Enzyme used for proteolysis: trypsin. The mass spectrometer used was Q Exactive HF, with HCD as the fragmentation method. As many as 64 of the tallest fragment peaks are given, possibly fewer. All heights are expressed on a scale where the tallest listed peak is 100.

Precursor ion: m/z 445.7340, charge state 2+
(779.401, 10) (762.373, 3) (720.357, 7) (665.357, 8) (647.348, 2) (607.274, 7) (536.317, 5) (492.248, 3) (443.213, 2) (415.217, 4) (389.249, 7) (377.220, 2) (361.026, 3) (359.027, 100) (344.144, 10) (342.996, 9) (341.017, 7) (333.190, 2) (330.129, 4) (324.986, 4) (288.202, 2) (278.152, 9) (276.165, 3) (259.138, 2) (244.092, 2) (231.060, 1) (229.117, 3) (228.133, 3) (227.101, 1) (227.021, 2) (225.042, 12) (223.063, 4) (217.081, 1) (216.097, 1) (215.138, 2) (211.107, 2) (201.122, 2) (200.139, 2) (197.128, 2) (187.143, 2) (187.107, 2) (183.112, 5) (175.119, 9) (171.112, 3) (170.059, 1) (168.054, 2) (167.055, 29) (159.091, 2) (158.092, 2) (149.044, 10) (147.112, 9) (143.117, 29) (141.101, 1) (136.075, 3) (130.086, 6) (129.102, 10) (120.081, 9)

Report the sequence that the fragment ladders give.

The neutral mass is 889.453 Da for the 2+ precursor at m/z 445.7340.

y ladder as read from the C-terminus, with water plus a proton (19.018) as the base:
y1 147.112: +128.094 = K
y2 278.152: +131.040 = M
y3 377.220: +99.068 = V
y4 492.248: +115.028 = D
y5 607.274: +115.026 = D
y6 720.357: +113.083 = L/I
From the last y ion up to MH+: 170.10 = tentatively A + V, or G + L/I, order unknown

Together the steps give <gap 170.10>LDDVMK, with each open stretch written as its mass. L stands for leucine or isoleucine, which have the same mass.

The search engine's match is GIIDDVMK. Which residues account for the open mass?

GI weighs 170.106, for the gap of 170.10.
Calculated mass 889.458 Da; observed 889.453 Da.

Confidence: very strong, 99%
What each peak is: 129.102 = y1-18, 130.086 = y1-17, 143.117 = a2, 147.112 = y1, 171.112 = b2, 278.152 = y2, 377.220 = y3, 492.248 = y4, 607.274 = y5, 720.357 = y6